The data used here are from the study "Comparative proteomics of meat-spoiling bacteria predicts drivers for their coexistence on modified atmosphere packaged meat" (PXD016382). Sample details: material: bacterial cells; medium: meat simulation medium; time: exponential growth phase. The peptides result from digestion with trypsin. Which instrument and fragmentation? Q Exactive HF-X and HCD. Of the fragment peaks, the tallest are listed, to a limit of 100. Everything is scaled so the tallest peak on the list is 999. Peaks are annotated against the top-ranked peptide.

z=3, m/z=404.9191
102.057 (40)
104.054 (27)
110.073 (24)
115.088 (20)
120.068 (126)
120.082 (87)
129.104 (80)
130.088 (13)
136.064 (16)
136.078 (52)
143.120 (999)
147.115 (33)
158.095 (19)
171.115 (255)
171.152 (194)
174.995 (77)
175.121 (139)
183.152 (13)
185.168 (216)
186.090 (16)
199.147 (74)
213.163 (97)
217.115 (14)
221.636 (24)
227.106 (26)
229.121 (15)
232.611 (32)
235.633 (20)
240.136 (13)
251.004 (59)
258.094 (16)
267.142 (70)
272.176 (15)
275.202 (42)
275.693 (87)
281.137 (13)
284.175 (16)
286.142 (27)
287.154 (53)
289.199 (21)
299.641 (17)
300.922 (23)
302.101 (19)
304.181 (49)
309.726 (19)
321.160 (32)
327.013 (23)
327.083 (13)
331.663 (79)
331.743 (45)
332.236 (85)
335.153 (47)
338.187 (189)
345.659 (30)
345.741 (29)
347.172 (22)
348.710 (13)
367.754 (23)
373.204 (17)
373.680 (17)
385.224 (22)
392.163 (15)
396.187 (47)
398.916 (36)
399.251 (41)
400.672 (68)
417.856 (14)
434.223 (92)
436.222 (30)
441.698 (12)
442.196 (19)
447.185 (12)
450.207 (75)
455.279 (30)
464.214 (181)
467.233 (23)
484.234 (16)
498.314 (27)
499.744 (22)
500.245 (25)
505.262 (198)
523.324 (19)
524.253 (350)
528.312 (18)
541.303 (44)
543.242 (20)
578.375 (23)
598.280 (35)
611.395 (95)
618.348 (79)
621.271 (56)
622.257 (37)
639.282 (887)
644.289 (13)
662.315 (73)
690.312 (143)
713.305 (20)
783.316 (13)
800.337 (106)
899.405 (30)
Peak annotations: 120.08 is b2-H2O^2+ | 158.10 is y1-NH3 | 175.12 is y1 | 240.14 is b2-NH3 | 289.20 is b5-H2O^2+ | 335.15 is y2 | 345.74 is b6-H2O^2+ | 398.92 is precursor-H2O^3+ | 399.25 is precursor-H2O^3+ isotope | 434.22 is y3 | 505.26 is y4 | 578.38 is b5-NH3 | 618.35 is y5
Suggested sequence: QKKPILAVC[Carbamidomethyl]R
Estimated confidence: 90%
Other possibilities: n/a
Modified residues: carbamidomethylation on C9
Chemical formula: C53H97N17O13S
Monoisotopic mass: 1211.7172 Da
Mass error: +15.0 ppm
Matched intensity: 12%
Bonds covered: 5 of 9
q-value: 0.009
Species: Carnobacterium maltaromaticum
Neutral mass: 1211.735 Da
Stretches of unproven order: Q1-I5
Probable second peptide in the scan: VLVVSDNHGDR (3+, m/z 404.22): 213.16 is b2 | 347.17 is y3 | 484.23 is y4 | 598.28 is y5 | 713.31 is y6 | 800.34 is y7 | 899.41 is y8